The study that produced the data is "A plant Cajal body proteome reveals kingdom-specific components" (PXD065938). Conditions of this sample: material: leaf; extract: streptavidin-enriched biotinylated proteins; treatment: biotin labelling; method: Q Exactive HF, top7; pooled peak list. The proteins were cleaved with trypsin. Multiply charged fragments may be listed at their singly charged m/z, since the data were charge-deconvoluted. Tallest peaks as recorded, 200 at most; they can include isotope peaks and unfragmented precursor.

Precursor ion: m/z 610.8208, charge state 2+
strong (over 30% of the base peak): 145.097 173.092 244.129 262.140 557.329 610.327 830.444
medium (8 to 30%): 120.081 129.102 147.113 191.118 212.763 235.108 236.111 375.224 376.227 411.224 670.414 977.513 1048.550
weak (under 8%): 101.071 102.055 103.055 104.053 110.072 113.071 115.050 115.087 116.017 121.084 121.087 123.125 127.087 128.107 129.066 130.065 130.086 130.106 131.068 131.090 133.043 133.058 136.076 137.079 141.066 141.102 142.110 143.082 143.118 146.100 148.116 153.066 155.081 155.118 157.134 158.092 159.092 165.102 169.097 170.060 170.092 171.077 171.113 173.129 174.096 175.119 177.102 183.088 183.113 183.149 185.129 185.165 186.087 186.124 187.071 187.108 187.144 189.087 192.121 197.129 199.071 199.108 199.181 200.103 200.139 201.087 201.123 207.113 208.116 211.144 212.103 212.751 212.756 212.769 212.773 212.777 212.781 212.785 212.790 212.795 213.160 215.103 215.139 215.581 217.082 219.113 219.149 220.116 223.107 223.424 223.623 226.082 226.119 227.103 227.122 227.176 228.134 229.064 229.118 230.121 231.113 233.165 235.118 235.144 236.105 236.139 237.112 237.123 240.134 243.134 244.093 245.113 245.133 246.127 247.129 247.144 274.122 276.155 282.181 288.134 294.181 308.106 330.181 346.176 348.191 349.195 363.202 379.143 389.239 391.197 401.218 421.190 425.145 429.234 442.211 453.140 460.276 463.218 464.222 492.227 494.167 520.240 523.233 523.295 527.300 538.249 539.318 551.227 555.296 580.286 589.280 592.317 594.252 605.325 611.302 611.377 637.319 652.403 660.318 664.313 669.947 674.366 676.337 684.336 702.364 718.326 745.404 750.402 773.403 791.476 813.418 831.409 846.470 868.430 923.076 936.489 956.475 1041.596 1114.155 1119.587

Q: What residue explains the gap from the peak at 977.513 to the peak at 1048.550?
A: The step is 71.037; alanine (A) has residue mass 71.037 and matches it.

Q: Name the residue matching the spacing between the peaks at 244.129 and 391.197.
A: With a residue mass of 147.068, phenylalanine (F) matches the gap of 147.068.

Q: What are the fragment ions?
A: 147.113 is y1, 276.155 is y2, 389.239 is y3, 460.276 is y4, 557.329 is y5, 670.414 is y6, 830.444 is y7, 977.513 is y8, 1048.550 is y9, 1119.587 is y10, 173.092 is b2, 244.129 is b3, 391.197 is b4, 551.227 is b5, 664.313 is b6, 129.102 is y1-H2O, 130.086 is y1-NH3, 539.318 is y5-H2O, 652.403 is y6-H2O, 813.418 is y7-NH3, 155.081 is b2-H2O, 226.119 is b3-H2O, 145.097 is a2, 363.202 is a4, 523.233 is a5, 115.087 is int(AA-CO), 141.102 is int(PA-CO), 143.082 is int(AA), 157.134 is int(AL-CO), 169.097 is int(PA), 183.149 is int(IP-CO), 185.129 is int(AL), 191.118 is int(AF-CO), 211.144 is int(IP), 215.139 is int(LE-CO), 219.113 is int(AF), 243.134 is int(LE), 246.127 is int(C(cam)I-CO), 274.122 is int(C(cam)I), 282.181 is int(IPA), 308.106 is int(FC(cam)), 379.143 is int(AFC(cam)), 411.224 is int(PALE), 421.190 is int(FC(cam)I), 442.211 is int(C(cam)IPA), 492.227 is int(AFC(cam)I), 102.055 is Imm-E, 120.081 is Imm-F, 133.043 is Imm-C(cam), 121.084 is Imm-F+i, 130.106 is y1-H2O+i, 131.090 is y1-NH3+i, 146.100 is a2+i, 148.116 is y1+i, 174.096 is b2+i, 192.121 is int(AF-CO)+i, 220.116 is int(AF)+i, 227.122 is b3-H2O+i, 245.133 is b3+i, 247.129 is int(C(cam)I-CO)+i

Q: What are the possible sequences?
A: TAAFC(cam)IPALEK (prob. 99%)

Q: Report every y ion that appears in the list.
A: y1, y2, y3, y4, y5, y6, y7, y8, y9 and y10.

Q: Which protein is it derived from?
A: RNA helicase (LOC104210135, A0A1U7USQ9, Nicotiana sylvestris), residues 181 to 191; the same sequence is also encoded elsewhere (other genes: 4).

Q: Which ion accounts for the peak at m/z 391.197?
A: m/z 391.197, ion b4, the first 4 residues (TAAF), charge 1+.